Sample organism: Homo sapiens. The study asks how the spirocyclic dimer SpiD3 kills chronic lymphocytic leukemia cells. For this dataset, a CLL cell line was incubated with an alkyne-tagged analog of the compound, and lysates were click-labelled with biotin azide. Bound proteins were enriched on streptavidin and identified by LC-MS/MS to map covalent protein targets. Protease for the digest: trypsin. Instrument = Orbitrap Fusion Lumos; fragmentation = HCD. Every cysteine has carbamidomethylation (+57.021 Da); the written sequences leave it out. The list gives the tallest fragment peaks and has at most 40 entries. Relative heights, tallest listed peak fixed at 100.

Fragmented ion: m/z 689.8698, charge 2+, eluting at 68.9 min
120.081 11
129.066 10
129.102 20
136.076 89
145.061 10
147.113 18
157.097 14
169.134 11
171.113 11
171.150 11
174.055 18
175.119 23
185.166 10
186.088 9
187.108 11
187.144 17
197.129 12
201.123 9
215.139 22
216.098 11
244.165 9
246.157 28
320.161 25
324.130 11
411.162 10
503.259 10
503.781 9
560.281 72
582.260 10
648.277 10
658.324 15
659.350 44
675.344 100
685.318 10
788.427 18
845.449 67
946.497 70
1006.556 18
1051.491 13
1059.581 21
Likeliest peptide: VGYLTGLPTTNSR
Confidence in the match: 99%
Modified residues: none
Calculated mass: 1377.7252 Da
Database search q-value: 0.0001
Species: Homo sapiens
Neutral mass: 1377.725 Da
Order not shown by the fragments: V1-G2, P8-S12
Peak labels: 129.102 (a2) | 136.076 (Imm-Y) | 157.097 (b2) | 171.113 (internal GL) | 175.119 (y1) | 187.144 (internal LT-CO) | 197.129 (internal LT-H2O) | 215.139 (internal LT) | 216.098 (internal TN) | 320.161 (b3) | 560.281 (y5-H2O) | 675.344 (y6) | 788.427 (y7) | 845.449 (y8) | 946.497 (y9) | 1059.581 (y10)